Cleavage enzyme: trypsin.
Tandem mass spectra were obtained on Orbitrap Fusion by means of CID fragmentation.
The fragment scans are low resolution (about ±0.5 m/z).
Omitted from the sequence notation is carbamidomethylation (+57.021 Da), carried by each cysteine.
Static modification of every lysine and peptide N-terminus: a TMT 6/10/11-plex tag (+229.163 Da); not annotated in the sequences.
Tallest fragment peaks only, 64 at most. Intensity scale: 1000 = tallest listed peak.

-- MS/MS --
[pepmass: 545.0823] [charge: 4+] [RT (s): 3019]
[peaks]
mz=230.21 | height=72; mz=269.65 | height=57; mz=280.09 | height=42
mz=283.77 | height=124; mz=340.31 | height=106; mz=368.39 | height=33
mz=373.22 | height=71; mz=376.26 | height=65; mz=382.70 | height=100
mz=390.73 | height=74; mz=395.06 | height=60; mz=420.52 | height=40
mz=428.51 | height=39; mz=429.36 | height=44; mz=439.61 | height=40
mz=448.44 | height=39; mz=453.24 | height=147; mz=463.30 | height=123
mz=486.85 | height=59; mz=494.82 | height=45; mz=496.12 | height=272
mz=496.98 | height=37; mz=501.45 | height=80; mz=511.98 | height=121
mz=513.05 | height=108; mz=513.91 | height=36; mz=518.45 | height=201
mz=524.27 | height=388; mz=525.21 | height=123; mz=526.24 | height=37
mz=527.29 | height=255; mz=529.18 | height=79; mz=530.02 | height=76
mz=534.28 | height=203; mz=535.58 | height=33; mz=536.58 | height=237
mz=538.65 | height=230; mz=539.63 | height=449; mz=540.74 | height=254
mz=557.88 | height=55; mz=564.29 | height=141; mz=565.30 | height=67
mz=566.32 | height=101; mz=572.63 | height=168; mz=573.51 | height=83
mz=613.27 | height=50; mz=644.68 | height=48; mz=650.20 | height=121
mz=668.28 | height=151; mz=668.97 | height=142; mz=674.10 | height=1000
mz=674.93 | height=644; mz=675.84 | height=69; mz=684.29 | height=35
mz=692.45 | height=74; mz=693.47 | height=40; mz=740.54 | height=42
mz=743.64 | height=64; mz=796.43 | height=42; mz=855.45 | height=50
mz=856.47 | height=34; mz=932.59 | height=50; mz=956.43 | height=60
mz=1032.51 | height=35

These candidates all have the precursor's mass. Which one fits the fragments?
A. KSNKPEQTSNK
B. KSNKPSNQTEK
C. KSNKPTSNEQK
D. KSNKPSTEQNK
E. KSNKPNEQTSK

E = KSNKPNEQTSK. How many b and y ions does each candidate match? 8 for A, 9 for B, 8 for C, 7 for D and 15 for E.

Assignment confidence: firm
Peak identities:
376.26,y1
453.24,b6 3+
463.30,y2
496.12,b7 3+ or y9-H2O 3+
538.65,b8 3+
564.29,y3
565.30,y3 isotope
572.63,b9 3+
692.45,y4
693.47,y4 isotope
1032.51,y7